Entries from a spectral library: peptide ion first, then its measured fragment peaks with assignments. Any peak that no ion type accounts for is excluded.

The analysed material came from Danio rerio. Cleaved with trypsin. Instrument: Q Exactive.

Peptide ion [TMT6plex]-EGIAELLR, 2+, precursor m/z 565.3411
mz = 158.093 RelativeIntensity = 252 label = y1-NH3
mz = 175.120 RelativeIntensity = 852 label = y1
mz = 230.171 RelativeIntensity = 980 label = whole tag
mz = 401.286 RelativeIntensity = 202 label = y3
mz = 416.236 RelativeIntensity = 236 label = b2
mz = 529.319 RelativeIntensity = 288 label = b3
mz = 600.358 RelativeIntensity = 522 label = b4
mz = 729.397 RelativeIntensity = 999 label = b5
mz = 771.472 RelativeIntensity = 233 label = y7
ID confidence: 0.99

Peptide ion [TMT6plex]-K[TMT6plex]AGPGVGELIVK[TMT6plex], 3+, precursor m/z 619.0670
mz = 230.170 RelativeIntensity = 999 label = whole tag
mz = 358.247 RelativeIntensity = 156 label = b3²⁺
mz = 376.276 RelativeIntensity = 512 label = y1
mz = 435.285 RelativeIntensity = 245 label = b5²⁺
mz = 475.345 RelativeIntensity = 448 label = y2
mz = 484.819 RelativeIntensity = 80 label = b6²⁺
mz = 513.330 RelativeIntensity = 143 label = b7²⁺
mz = 577.851 RelativeIntensity = 518 label = b8²⁺
mz = 587.429 RelativeIntensity = 124 label = b1
mz = 588.429 RelativeIntensity = 278 label = y3
mz = 634.393 RelativeIntensity = 148 label = b9²⁺
mz = 658.465 RelativeIntensity = 78 label = b2
mz = 701.513 RelativeIntensity = 109 label = y4
mz = 715.490 RelativeIntensity = 82 label = b3
mz = 869.562 RelativeIntensity = 71 label = b5
mz = 887.576 RelativeIntensity = 112 label = y6
mz = 1154.695 RelativeIntensity = 97 label = b8
ID confidence: 0.99

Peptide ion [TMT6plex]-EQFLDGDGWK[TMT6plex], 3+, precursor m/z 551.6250
mz = 120.081 RelativeIntensity = 530 label = imm. F
mz = 159.092 RelativeIntensity = 300 label = imm. W
mz = 230.170 RelativeIntensity = 447 label = whole tag
mz = 359.213 RelativeIntensity = 341 label = b1
mz = 376.276 RelativeIntensity = 999 label = y1
mz = 487.271 RelativeIntensity = 817 label = b2
mz = 562.356 RelativeIntensity = 110 label = y2
mz = 606.346 RelativeIntensity = 346 label = a3
mz = 619.378 RelativeIntensity = 74 label = y3
mz = 634.338 RelativeIntensity = 462 label = b3
mz = 862.452 RelativeIntensity = 93 label = b5
ID confidence: 0.99

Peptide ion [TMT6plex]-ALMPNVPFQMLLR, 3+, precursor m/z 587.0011
mz = 120.081 RelativeIntensity = 75 label = imm. F
mz = 175.119 RelativeIntensity = 98 label = y1
mz = 212.104 RelativeIntensity = 109 label = PN internal
mz = 217.134 RelativeIntensity = 227 label = PF-CO internal
mz = 245.129 RelativeIntensity = 64 label = PF internal
mz = 276.135 RelativeIntensity = 67 label = FQ internal
mz = 301.207 RelativeIntensity = 376 label = b1
mz = 373.188 RelativeIntensity = 289 label = PFQ internal
mz = 386.297 RelativeIntensity = 97 label = a2
mz = 407.175 RelativeIntensity = 63 label = FQM internal
mz = 414.292 RelativeIntensity = 749 label = b2
mz = 504.228 RelativeIntensity = 76 label = PFQM internal
mz = 517.336 RelativeIntensity = 96 label = a3
mz = 532.328 RelativeIntensity = 85 label = y4
mz = 545.333 RelativeIntensity = 999 label = b3
mz = 660.386 RelativeIntensity = 90 label = y5
mz = 728.435 RelativeIntensity = 101 label = a5
mz = 756.430 RelativeIntensity = 449 label = b5
mz = 807.454 RelativeIntensity = 194 label = y6
mz = 904.510 RelativeIntensity = 471 label = y7
ID confidence: 0.99